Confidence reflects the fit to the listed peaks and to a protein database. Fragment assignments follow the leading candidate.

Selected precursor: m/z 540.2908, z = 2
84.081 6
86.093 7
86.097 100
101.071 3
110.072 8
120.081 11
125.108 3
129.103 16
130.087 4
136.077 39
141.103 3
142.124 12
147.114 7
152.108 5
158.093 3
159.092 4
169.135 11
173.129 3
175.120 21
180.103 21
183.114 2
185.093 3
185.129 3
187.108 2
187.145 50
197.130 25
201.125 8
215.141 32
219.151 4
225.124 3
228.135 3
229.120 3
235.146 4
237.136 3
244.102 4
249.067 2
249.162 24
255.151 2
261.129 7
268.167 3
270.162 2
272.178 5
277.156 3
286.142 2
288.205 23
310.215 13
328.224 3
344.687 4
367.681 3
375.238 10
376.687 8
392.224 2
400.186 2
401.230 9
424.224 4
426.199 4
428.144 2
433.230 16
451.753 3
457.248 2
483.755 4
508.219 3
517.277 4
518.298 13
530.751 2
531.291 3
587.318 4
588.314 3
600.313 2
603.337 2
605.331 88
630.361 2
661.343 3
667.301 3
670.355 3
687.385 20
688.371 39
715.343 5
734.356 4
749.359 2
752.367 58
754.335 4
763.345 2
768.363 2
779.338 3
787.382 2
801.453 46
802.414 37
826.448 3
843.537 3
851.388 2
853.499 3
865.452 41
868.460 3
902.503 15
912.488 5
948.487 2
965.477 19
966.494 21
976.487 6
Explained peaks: y1 +R (175.120); y2 +L (288.205); y3 +S (375.238); y4 +E(+14.02) (518.298); y5 +S (605.331); y6 +M(+15.99) (752.367); y6++ (376.687); y7 +L (865.452); y7++ (433.230); y8 +T (966.494); y8++ (483.755); b2 +LT (215.141); b3 +L (328.224); y1-NH3 (158.093); y5-H2O (587.318); y6-CH4SO (688.371); y6-H2O (734.356); y6-CH4SO++ (344.687); y6-H2O++ (367.681); y7-CH4SO (801.453); y7-CH4SO++ (401.230); y7-H2O++ (424.224); y8-CH4SO (902.503); y8-H2O (948.487); y8-CH4SO++ (451.753); b2-H2O (197.130); b3-H2O (310.215); b4-H2O (457.248); a2 (187.145); precursor-H2O++ (531.291); SL-CO internal (173.129); SL-H2O internal (183.114); SL internal (201.125); LM(+15.99) internal (261.129); L/I immonium (86.097)
Peptide candidates:
* LTLM(+15.99)SE(+14.02)SLR | strong
Modified residues: oxidation on M4 and methylation on E6
Elemental formula: C45H82N12O16S
Monoisotopic mass: 1078.5692 Da
Mass error: -2.0 ppm
Cleavages seen: 8 of 8
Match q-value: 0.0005
Species: Prevotella intermedia
Order not shown by the fragments: none

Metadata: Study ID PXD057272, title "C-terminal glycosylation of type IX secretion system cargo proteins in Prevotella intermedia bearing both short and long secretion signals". Origin (species): Prevotella intermedia ATCC 25611 = DSM 20706. Recorded for this sample: strain: ATCC 25611; medium: brain-heart infusion and tryptic soy broth with hemin, vitamin K and cysteine; time: 24 h growth. The enzyme used for digestion was trypsin. Measured on Orbitrap Fusion Lumos.